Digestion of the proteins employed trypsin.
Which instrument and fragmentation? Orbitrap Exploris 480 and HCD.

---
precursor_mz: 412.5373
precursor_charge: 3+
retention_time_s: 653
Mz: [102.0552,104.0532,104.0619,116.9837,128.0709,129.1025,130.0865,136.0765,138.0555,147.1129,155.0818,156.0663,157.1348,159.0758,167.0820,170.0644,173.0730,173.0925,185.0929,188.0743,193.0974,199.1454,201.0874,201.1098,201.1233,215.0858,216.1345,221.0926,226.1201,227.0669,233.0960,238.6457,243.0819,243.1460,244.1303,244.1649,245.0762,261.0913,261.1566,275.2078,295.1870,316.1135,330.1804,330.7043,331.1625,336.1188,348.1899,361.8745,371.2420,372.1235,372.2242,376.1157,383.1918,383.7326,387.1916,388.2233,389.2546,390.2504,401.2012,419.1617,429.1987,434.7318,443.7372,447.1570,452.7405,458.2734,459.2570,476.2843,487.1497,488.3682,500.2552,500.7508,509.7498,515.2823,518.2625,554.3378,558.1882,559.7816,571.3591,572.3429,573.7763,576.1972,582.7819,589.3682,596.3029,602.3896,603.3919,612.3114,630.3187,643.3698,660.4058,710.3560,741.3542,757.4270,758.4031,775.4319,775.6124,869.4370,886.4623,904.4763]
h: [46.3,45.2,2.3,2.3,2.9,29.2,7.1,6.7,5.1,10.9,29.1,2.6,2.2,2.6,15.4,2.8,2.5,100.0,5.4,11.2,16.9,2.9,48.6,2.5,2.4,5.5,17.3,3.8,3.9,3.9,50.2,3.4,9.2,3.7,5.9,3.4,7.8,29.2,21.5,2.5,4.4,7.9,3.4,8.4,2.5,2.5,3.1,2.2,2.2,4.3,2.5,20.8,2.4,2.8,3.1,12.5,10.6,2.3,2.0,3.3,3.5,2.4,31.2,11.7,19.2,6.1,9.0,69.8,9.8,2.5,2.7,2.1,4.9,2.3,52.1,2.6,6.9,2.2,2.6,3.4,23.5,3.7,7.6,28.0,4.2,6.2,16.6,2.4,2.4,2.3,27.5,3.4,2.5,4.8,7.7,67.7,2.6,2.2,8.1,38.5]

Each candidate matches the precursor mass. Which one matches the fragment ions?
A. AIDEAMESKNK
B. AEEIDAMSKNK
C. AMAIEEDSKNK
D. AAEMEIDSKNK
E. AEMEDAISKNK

E, i.e. AEMEDAISKNK.

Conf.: high
Ion assignments: imm E at 102.0552 | imm M at 104.0532 | y1-H2O+ at 129.1025 | y1-NH3+ at 130.0865 | y1+ at 147.1129 | a2+ at 173.0925 | b2+ at 201.0874 | internal IS at 201.1233 | internal SK at 216.1345 | internal ED-H2O at 227.0669 | internal EM-CO at 233.0960 | y4++ at 238.6457 | internal EM-H2O at 243.0819 | y2-H2O+ at 243.1460 | y2-NH3+ at 244.1303 | internal ED at 245.0762 | internal EM at 261.0913 | y2+ at 261.1566 | y5++ at 295.1870 | internal EDA at 316.1135 | internal SKN at 330.1804 | y6++ at 330.7043 | y3-H2O+ at 371.2420 | y3-NH3+ at 372.2242 | internal MED at 376.1157 | internal DAIS at 387.1916 | y7++ at 388.2233 | y3+ at 389.2546 | internal EDAI at 429.1987 | y8-H2O++ at 443.7372 | internal MEDA at 447.1570 | y8++ at 452.7405 | y4-H2O+ at 458.2734 | y4-NH3+ at 459.2570 | y4+ at 476.2843 | y9-NH3++ at 509.7498 | y9++ at 518.2625 | b5-H2O+ at 558.1882 | y5-H2O+ at 571.3591 | y5-NH3+ at 572.3429 | y10-H2O++ at 573.7763 | b5+ at 576.1972 | y10++ at 582.7819 | y5+ at 589.3682 | y6+ at 660.4058 | y7-H2O+ at 757.4270 | y7-NH3+ at 758.4031 | y7+ at 775.4319 | y8-H2O+ at 886.4623 | y8+ at 904.4763